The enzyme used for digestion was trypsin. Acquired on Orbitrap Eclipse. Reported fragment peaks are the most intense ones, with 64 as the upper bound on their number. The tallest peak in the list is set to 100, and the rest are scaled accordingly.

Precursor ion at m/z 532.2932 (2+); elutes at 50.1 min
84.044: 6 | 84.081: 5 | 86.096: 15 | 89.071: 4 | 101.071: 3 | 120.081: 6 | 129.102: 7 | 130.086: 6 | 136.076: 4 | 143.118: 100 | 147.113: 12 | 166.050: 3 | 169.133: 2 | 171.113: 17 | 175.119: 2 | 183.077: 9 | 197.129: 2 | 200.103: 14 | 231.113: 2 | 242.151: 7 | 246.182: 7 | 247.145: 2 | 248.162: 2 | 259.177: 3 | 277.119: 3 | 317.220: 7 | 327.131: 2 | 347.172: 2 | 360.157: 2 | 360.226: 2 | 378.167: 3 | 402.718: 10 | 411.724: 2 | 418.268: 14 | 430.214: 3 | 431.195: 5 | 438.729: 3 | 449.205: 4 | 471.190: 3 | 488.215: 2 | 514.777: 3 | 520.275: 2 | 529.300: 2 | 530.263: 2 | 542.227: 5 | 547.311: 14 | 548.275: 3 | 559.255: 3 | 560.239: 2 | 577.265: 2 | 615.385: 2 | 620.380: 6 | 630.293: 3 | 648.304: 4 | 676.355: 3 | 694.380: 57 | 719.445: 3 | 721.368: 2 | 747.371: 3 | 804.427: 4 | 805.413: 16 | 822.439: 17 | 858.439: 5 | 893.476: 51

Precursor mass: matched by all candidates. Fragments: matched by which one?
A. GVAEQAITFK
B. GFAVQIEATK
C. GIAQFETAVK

Selected: C, GIAQFETAVK. The matched b and y ions number 1 for A, 2 for B and 12 for C.

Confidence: secure
Peak labels:
m/z 84.044: immonium E-H2O
m/z 84.081: immonium K-NH3
m/z 86.096: immonium L/I
m/z 101.071: immonium Q
m/z 120.081: immonium F
m/z 129.102: y1-H2O
m/z 130.086: y1-NH3
m/z 143.118: a2
m/z 147.113: y1
m/z 171.113: b2
m/z 200.103: AQ internal
m/z 242.151: b3
m/z 246.182: y2
m/z 277.119: FE internal
m/z 317.220: y3
m/z 347.172: AQF internal
m/z 360.157: FET-H2O internal
m/z 378.167: FET internal
m/z 402.718: y7-H2O^2
m/z 411.724: y7^2
m/z 418.268: y4
m/z 438.729: y8-NH3^2
m/z 449.205: FETA internal
m/z 529.300: y5-H2O
m/z 547.311: y5
m/z 694.380: y6
m/z 747.371: b7
m/z 804.427: y7-H2O
m/z 805.413: y7-NH3
m/z 822.439: y7
m/z 893.476: y8